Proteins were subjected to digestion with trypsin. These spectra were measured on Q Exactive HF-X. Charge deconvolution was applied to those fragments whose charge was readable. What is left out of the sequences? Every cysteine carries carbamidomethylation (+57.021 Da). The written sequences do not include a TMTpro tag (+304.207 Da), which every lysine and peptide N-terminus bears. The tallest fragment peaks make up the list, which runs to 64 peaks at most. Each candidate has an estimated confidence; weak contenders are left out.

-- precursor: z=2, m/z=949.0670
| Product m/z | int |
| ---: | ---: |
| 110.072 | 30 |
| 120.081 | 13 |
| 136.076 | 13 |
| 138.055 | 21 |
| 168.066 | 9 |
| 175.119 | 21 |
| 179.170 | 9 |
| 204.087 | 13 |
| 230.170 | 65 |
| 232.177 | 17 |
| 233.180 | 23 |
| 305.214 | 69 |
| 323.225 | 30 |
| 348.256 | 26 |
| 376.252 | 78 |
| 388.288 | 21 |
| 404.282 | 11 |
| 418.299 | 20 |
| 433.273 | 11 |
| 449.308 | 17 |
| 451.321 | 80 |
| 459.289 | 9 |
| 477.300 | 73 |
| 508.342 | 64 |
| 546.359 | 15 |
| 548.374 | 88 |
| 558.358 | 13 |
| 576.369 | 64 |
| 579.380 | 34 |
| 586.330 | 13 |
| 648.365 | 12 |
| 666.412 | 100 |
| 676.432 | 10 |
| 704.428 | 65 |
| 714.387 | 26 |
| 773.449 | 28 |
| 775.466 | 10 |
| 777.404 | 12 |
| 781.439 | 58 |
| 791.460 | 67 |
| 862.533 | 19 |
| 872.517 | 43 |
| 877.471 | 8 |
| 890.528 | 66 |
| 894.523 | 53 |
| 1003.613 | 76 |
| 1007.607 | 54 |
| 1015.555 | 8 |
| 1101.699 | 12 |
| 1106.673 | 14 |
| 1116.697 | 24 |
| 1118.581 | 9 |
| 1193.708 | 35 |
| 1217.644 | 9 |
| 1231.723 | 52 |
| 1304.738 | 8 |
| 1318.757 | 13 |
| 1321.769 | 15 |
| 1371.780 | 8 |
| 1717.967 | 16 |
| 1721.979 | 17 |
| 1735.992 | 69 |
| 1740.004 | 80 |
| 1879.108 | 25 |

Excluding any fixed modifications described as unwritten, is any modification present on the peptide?
No, there is none to report.

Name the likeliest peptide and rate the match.
ATVQSVLLDSAGK (0.99)

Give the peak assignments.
[(666.412, "y4"), (548.374, "a3"), (451.321, "y1"), (376.252, "b1"), (1003.613, "b7"), (477.300, "b2"), (305.214, "cleaved tag"), (791.460, "b5"), (890.528, "b6"), (704.428, "b4"), (576.369, "b3"), (508.342, "y2"), (781.439, "y5"), (1007.607, "y7"), (894.523, "y6"), (1231.723, "b9"), (872.517, "b6-18"), (1193.708, "y9"), (579.380, "y3"), (773.449, "b5-18"), (348.256, "a1"), (1116.697, "b8"), (862.533, "a6"), (449.308, "a2"), (1321.769, "y10"), (1106.673, "y8"), (558.358, "b3-18"), (1318.757, "b10"), (676.432, "a4"), (459.289, "b2-18"), (1304.738, "y10-17"), (1371.780, "b11-18")]

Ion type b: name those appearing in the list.
b1, b2, b3, b4, b5, b6, b7, b8, b9 and b10.

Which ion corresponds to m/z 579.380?
Identity of m/z 579.380: y3 - the last 3 residues (AGK), charge 1+.